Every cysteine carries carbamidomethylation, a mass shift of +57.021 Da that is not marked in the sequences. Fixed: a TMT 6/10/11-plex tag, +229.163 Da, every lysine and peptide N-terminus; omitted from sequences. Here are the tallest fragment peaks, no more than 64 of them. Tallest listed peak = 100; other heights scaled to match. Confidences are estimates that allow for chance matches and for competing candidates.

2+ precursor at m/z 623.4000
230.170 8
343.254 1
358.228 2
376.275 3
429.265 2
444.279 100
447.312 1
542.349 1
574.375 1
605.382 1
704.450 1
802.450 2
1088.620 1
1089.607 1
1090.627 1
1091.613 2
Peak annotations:
* 230.170 = cleaved tag
* 358.228 = b1
* 376.275 = y1
* 429.265 = b2
* 447.312 = y2
* 542.349 = b3
* 605.382 = y4
* 704.450 = y5
Peptide: QAIVSAAK (prob. 0.90)
PTMs: only the fixed ones
Molecular formula: C50[13C]8H102N12[15N]2O15
Theoretical neutral mass: 1244.7858 Da
Precursor mass error: -0.3 ppm
Share of listed intensity explained: 15%
Cleavages seen: 6 of 7
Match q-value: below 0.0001
From protein: Copine 3 (Cpne3, D3ZLA3)
Protein positions: 534-541
Organism: Rattus norvegicus
Order not fixed by the main ion series: S5-A6

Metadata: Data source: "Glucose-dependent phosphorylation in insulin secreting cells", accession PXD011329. The sample was sourced from Rattus norvegicus. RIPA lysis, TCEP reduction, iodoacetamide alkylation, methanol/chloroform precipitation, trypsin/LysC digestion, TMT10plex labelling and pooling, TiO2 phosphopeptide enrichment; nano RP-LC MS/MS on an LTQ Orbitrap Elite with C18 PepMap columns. Conditions of this sample: strain: INS-1E; material: cell lysate; medium: Krebs-Ringer bicarbonate HEPES buffer; multiplexed conditions: high glucose 16.7 mM and low glucose 2.5 mM at 5, 30 and 60 min. Cleaved with trypsin. The instrument in this experiment was LTQ Orbitrap Elite.